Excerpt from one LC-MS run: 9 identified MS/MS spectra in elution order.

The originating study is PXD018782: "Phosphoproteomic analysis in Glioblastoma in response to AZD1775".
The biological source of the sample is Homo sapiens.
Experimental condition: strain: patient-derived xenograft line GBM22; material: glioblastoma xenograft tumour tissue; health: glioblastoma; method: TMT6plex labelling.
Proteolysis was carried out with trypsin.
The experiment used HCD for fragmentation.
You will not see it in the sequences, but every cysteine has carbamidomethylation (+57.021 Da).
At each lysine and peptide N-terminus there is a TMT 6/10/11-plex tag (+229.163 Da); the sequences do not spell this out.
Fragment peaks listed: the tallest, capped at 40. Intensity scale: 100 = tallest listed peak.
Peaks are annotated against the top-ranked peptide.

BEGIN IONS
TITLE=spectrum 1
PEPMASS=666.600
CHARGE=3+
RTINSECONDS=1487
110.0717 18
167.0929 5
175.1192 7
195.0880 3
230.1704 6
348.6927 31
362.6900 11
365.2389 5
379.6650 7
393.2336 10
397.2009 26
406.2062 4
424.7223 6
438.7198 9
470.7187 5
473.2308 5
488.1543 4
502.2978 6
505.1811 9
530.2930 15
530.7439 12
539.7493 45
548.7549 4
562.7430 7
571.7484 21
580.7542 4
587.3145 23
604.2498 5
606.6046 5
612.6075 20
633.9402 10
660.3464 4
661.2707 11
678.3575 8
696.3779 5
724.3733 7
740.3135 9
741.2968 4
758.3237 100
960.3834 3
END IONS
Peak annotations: {"175.1192": "y_1", "505.1811": "y_3", "604.2498": "y_4", "661.2707": "y_5", "758.3237": "y_6", "379.6650": "y_6(2+)", "960.3834": "y_8", "393.2336": "b_1", "530.2930": "b_2", "587.3145": "b_3", "724.3733": "b_4", "362.6900": "b_4(2+)", "488.1543": "y_3-17", "740.3135": "y_6-18", "741.2968": "y_6-17", "397.2009": "b_5-98(2+)", "470.7187": "b_6-98(2+)", "571.7484": "b_8-98(2+)", "365.2389": "a_1", "502.2978": "a_2", "696.3779": "a_4", "633.9402": "parent-98(3+)", "167.0929": "int HG-28", "195.0880": "int HG", "110.0717": "H immonium", "230.1704": "cleaved tag"}
Sequence: YHGHS[+79.9663]M[+15.9949]SDPGVSY[+79.9663]R
Confidence: very strong

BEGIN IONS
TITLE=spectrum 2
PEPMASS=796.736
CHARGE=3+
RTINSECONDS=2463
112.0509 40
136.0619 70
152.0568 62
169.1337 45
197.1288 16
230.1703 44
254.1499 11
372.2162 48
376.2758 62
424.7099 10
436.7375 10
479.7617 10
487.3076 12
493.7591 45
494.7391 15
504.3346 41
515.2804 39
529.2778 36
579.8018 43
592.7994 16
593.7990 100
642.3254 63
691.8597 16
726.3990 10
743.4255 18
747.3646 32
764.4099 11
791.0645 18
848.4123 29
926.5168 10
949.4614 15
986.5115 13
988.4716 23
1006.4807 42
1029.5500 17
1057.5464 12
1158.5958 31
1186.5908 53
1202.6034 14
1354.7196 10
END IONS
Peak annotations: {"376.2758": "y_1", "504.3346": "y_2", "747.3646": "y_3", "848.4123": "y_4", "424.7099": "y_4(2+)", "949.4614": "y_5", "1006.4807": "y_6", "1202.6034": "y_8", "743.4255": "b_4", "372.2162": "b_4(2+)", "436.7375": "b_5(2+)", "986.5115": "b_6", "493.7591": "b_6(2+)", "1057.5464": "b_7", "529.2778": "b_7(2+)", "1186.5908": "b_8", "593.7990": "b_8(2+)", "642.3254": "b_9(2+)", "691.8597": "b_10(2+)", "487.3076": "y_2-17", "988.4716": "y_6-18", "494.7391": "y_6-18(2+)", "592.7994": "y_8-18(2+)", "726.3990": "b_4-17", "1029.5500": "a_7", "1158.5958": "a_8", "791.0645": "parent-17(3+)", "169.1337": "int PV-28", "197.1288": "int PV", "254.1499": "int PVG", "230.1703": "cleaved tag"}
Sequence: LREDENAEPVGTTY[+79.9663]QK
Confidence: very strong

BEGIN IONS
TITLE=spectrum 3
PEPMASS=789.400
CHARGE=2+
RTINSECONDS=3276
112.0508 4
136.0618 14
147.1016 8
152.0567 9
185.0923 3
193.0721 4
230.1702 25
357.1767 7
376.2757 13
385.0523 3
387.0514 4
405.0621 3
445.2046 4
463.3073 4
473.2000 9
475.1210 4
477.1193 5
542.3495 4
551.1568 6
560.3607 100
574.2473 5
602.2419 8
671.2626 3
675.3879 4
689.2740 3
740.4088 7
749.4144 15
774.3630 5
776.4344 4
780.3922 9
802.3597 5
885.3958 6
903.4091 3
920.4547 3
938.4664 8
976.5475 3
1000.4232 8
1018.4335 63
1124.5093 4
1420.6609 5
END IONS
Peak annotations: {"376.2757": "y_1", "463.3073": "y_2", "560.3607": "y_3", "675.3879": "y_4", "776.4344": "y_5", "976.5475": "y_7", "473.2000": "b_1", "602.2419": "b_2", "689.2740": "b_3", "802.3597": "b_4", "903.4091": "b_5", "1018.4335": "b_6", "542.3495": "y_3-18", "671.2626": "b_3-18", "885.3958": "b_5-18", "1000.4232": "b_6-18", "445.2046": "a_1", "574.2473": "a_2", "774.3630": "a_4", "740.4088": "parent-98(2+)", "780.3922": "parent-18(2+)", "185.0923": "int PS", "230.1702": "cleaved tag"}
Sequence: Y[+79.9663]ESLTDPSK
Confidence: very strong

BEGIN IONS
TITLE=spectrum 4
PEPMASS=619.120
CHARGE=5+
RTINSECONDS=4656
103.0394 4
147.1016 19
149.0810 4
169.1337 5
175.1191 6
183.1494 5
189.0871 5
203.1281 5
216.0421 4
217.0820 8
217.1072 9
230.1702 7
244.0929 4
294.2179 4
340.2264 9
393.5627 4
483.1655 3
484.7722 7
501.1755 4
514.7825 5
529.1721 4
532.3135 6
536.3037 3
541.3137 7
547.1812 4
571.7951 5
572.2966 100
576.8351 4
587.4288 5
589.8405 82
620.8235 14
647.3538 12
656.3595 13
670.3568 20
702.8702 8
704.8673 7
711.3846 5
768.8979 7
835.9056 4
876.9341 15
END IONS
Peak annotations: {"175.1191": "y_1", "340.2264": "y_3(2+)", "484.7722": "y_6(2+)", "541.3137": "y_7(2+)", "589.8405": "y_8(2+)", "393.5627": "y_8(3+)", "647.3538": "y_9(2+)", "711.3846": "y_10(2+)", "768.8979": "y_11(2+)", "876.9341": "y_13(2+)", "587.4288": "b_1", "294.2179": "b_1(2+)", "514.7825": "b_4(2+)", "572.2966": "b_5(2+)", "620.8235": "b_6(2+)", "670.3568": "b_7(2+)", "835.9056": "b_10(2+)", "532.3135": "y_7-18(2+)", "702.8702": "y_10-17(2+)", "704.8673": "b_8-18(2+)", "189.0871": "int SE-28", "217.0820": "int SE", "244.0929": "int DQ", "216.0421": "Y(ph) immonium", "230.1702": "cleaved tag"}
Sequence: KPTY[+79.9663]DPVSEDQDPLSSDFKR
Confidence: very strong

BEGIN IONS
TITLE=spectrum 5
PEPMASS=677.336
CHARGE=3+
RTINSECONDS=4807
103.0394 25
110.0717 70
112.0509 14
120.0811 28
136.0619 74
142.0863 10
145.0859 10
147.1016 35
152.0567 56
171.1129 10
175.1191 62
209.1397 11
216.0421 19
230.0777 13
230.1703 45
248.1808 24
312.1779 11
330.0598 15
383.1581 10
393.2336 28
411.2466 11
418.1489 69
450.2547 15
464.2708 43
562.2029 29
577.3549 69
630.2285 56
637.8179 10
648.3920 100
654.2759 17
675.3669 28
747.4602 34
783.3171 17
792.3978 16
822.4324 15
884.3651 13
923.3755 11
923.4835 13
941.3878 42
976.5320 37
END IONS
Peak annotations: {"175.1191": "y_1", "312.1779": "y_2", "411.2466": "y_3", "654.2759": "y_4", "783.3171": "y_5", "884.3651": "y_6", "941.3878": "y_7", "393.2336": "b_1", "464.2708": "b_2", "577.3549": "b_3", "648.3920": "b_4", "747.4602": "b_5", "976.5320": "b_7", "383.1581": "y_5-18(2+)", "923.3755": "y_7-18", "171.1129": "int AV", "230.0777": "int ND", "110.0717": "H immonium", "216.0421": "Y(ph) immonium", "230.1703": "cleaved tag"}
Sequence: YAIAVNDLGTEY[+79.9663]VHR
Confidence: very strong

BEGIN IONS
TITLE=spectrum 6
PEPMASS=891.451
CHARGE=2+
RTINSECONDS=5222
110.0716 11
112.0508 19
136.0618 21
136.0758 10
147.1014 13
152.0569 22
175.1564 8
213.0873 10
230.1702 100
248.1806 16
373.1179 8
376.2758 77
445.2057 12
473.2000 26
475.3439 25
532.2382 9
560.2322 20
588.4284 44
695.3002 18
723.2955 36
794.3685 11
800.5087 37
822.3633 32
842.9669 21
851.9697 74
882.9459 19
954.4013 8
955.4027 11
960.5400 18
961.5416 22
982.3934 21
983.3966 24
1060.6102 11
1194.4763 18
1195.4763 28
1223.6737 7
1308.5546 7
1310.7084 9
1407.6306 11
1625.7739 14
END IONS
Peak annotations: {"376.2758": "y_1", "475.3439": "y_2", "588.4284": "y_3", "800.5087": "y_5", "960.5400": "y_6", "473.2000": "b_1", "560.2322": "b_2", "723.2955": "b_3", "822.3633": "b_4", "982.3934": "b_5", "1194.4763": "b_7", "445.2057": "a_1", "532.2382": "a_2", "695.3002": "a_3", "794.3685": "a_4", "954.4013": "a_5", "882.9459": "parent-17(2+)", "213.0873": "int PD", "373.1179": "int CPD", "136.0758": "Y immonium", "230.1702": "cleaved tag", "983.3966": "b_5 isotope"}
Sequence: Y[+79.9663]SYVCPDLVK
Confidence: very strong

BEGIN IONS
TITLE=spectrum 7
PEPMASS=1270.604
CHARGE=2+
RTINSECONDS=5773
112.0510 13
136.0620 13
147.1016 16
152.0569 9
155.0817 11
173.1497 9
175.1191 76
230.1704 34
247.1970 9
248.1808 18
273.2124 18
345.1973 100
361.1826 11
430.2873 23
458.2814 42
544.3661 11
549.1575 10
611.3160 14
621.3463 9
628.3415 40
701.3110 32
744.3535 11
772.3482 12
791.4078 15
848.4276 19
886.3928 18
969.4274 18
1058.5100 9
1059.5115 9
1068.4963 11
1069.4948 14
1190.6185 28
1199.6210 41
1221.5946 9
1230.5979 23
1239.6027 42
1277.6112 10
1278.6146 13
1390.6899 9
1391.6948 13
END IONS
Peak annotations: {"175.1191": "y_1", "361.1826": "y_3", "628.3415": "y_6", "791.4078": "y_7", "345.1973": "b_1", "458.2814": "b_2", "701.3110": "b_3", "772.3482": "b_4", "886.3928": "b_5", "611.3160": "y_6-17", "1277.6112": "y_13-64", "1390.6899": "y_14-64", "969.4274": "b_6-18", "1068.4963": "b_7-18", "430.2873": "a_2", "744.3535": "a_4", "155.0817": "int PG", "230.1704": "cleaved tag", "1069.4948": "b_7-18 isotope", "1278.6146": "y_13-64 isotope", "1391.6948": "y_14-64 isotope"}
Sequence: DLY[+79.9663]ANTVLSGGTTM[+15.9949]YPGIADR
Confidence: strong

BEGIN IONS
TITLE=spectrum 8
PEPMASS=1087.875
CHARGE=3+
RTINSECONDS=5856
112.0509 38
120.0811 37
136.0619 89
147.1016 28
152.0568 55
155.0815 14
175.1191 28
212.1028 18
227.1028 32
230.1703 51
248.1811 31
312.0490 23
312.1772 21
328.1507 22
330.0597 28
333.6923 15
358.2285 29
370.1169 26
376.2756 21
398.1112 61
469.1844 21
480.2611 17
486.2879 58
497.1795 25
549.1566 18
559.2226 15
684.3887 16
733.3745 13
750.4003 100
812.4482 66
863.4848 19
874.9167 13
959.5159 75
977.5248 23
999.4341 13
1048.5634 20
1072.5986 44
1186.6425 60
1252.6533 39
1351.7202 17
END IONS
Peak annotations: {"175.1191": "y_1", "312.1772": "y_2", "750.4003": "y_6", "863.4848": "y_7", "977.5248": "y_8", "1048.5634": "y_9", "1252.6533": "y_11", "1351.7202": "y_12", "874.9167": "y_15(2+)", "358.2285": "b_1", "486.2879": "b_2", "684.3887": "b_4", "812.4482": "b_5", "959.5159": "b_6", "1072.5986": "b_7", "1186.6425": "b_8", "733.3745": "y_6-17", "155.0815": "int PG", "212.1028": "int NP", "227.1028": "int PE", "328.1507": "int PET", "398.1112": "int PGY[+79.9663]", "497.1795": "int PGY[+79.9663]V", "120.0811": "F immonium", "230.1703": "cleaved tag"}
Sequence: QQPTQFINPETPGY[+79.9663]VGFANLPNQVHR
Confidence: strong

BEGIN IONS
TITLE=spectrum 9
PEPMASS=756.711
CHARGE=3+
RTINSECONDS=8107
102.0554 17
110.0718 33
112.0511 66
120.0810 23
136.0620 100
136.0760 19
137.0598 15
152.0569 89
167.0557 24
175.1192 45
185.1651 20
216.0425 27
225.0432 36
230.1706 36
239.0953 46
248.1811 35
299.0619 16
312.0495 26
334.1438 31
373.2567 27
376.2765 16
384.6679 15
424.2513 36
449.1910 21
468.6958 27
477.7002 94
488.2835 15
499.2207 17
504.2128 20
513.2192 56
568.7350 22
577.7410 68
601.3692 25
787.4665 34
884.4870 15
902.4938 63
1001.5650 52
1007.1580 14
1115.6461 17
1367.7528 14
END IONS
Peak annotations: {"175.1192": "y_1", "373.2567": "y_3", "488.2835": "y_4", "601.3692": "y_5", "787.4665": "y_7", "902.4938": "y_8", "1001.5650": "y_9", "424.2513": "b_2", "334.1438": "b_3(2+)", "384.6679": "b_4(2+)", "449.1910": "b_5(2+)", "477.7002": "b_6(2+)", "513.2192": "b_7(2+)", "577.7410": "b_8(2+)", "884.4870": "y_8-18", "468.6958": "b_6-18(2+)", "504.2128": "b_7-18(2+)", "568.7350": "b_8-18(2+)", "102.0554": "E immonium", "110.0718": "H immonium", "136.0760": "Y immonium", "216.0425": "Y(ph) immonium", "230.1706": "cleaved tag"}
Sequence: GHY[+79.9663]TEGAELVDSVLDVVR
Confidence: very strong